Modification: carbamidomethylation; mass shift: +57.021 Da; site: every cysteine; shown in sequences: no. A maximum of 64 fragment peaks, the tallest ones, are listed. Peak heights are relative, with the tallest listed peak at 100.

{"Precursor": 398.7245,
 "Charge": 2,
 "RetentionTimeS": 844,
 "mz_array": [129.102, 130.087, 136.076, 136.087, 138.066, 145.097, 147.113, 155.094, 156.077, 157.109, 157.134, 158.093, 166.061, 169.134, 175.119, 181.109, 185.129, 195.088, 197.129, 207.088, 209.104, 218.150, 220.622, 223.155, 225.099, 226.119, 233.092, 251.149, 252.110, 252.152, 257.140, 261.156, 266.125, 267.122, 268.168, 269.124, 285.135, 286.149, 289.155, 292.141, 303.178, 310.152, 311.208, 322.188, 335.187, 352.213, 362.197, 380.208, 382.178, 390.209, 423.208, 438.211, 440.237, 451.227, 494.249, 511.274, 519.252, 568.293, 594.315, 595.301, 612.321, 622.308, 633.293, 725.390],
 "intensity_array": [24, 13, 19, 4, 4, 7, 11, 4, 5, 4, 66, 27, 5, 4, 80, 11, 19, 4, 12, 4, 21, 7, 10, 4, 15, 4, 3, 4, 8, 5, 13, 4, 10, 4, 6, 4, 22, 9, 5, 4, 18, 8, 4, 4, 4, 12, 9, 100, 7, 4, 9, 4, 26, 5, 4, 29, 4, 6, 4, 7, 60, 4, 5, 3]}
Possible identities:
  ALTAHQR: almost certain
Molecular formula: C33H57N13O10
Mass error: -0.9 ppm
Backbone bonds with an ion: 5 of 6
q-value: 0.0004
Source protein: Succinate-semialdehyde dehydrogenase (gabD, B4F284)
Position in protein: 66-72
Species: Proteus mirabilis
Precursor neutral mass: 795.434 Da
Residues the ladder does not order: A1-L2
Peak identities:
  157.109 y1-H2O
  157.134 a2
  158.093 y1-NH3
  175.119 y1
  181.109 int(AH-CO)
  185.129 b2
  209.104 int(AH)
  266.125 int(HQ)
  268.168 b3-H2O
  286.149 y2-NH3
  292.141 int(TAH-H2O)
  303.178 y2
  310.152 int(TAH)
  390.209 precursor-NH3 2+
  423.208 y3-NH3
  438.211 int(TAHQ)
  440.237 y3
  494.249 y4-NH3
  511.274 y4
  594.315 y5-H2O
  595.301 y5-NH3
  612.321 y5

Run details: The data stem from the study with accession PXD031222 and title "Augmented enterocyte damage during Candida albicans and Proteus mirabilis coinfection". Organisms in this study: Candida albicans and Proteus mirabilis HI4320. The sample: strain: HI4320; medium: KBM cell culture medium; treatment: none (unconditioned medium); time: 5 h. For digestion, trypsin was used. Data acquired on Q Exactive HF.